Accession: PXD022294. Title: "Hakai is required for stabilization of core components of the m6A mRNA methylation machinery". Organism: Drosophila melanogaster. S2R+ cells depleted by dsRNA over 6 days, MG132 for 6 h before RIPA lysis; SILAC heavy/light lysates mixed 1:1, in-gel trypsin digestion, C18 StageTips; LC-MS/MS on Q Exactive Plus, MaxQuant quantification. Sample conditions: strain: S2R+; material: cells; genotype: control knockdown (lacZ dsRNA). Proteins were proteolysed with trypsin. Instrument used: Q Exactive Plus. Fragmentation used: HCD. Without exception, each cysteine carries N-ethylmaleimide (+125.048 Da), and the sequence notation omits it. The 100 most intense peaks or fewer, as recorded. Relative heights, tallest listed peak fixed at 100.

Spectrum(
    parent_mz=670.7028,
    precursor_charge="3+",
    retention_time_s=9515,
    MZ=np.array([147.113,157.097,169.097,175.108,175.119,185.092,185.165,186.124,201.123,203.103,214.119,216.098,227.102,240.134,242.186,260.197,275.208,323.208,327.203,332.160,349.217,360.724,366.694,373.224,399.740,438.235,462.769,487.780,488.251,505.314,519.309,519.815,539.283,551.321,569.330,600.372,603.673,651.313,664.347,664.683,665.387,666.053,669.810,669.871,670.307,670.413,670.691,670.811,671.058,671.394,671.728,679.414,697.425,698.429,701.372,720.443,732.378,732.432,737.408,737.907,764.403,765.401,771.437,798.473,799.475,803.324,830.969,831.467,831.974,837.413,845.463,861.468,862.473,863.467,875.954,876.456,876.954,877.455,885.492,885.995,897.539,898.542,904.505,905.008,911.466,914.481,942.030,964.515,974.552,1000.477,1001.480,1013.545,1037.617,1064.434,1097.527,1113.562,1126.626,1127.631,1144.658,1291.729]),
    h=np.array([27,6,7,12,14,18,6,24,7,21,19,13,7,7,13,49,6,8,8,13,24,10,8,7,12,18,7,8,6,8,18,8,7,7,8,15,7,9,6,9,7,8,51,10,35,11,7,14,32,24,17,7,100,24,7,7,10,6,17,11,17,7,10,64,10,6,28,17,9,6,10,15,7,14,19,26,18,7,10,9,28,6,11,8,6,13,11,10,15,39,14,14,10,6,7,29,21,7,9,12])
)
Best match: TTFPFKDYIVTPPKDLK, very high
Modifications: none
Elemental formula: C97H148N20O26
Monoisotopic mass: 2009.0874 Da
Precursor error: -0.4 ppm
Intensity explained: 50%
Bond coverage: 10 of 16
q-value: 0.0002
Taxon: Drosophila melanogaster
Precursor neutral mass: 2009.087 Da
Annotated peaks: 147.113 [y1], 175.108 [a2], 185.092 [b2-H2O], 201.123 [int VT], 203.103 [b2], 260.197 [y2], 323.208 [int PPK], 332.160 [b3-H2O], 349.217 [y6(2+)], 373.224 [int PFK], 399.740 [y7(2+)], 438.235 [int PPKD], 488.251 [int PFKD], 551.321 [int PPKDL], 600.372 [y5], 651.313 [int PFKDY], 679.414 [y6-H2O], 697.425 [y6], 698.429 [y6 M+1], 764.403 [int PFKDYI], 765.401 [int PFKDYI M+1], 798.473 [y7], 799.475 [y7 M+1], 830.969 [y14(2+)], 831.467 [y14(2+) M+1], 831.974 [y14(2+) M+2], 837.413 [b7], 875.954 [b15(2+)], 876.456 [b15(2+) M+1], 876.954 [b15(2+) M+2], 877.455 [b15(2+) M+3], 897.539 [y8], 898.542 [y8 M+1], 904.505 [y15(2+)], 905.008 [y15(2+) M+1], 1000.477 [b8], 1001.480 [b8 M+1], 1113.562 [b9]
Likely interfering peptide: KIVEHLFGLLEQESIKK (3+), giving 242.186 [b2], 275.208 [y2], 720.443 [b6], 861.468 [y7], 974.552 [y8], 1037.617 [b9], 1144.658 [y10], 1291.729 [y11]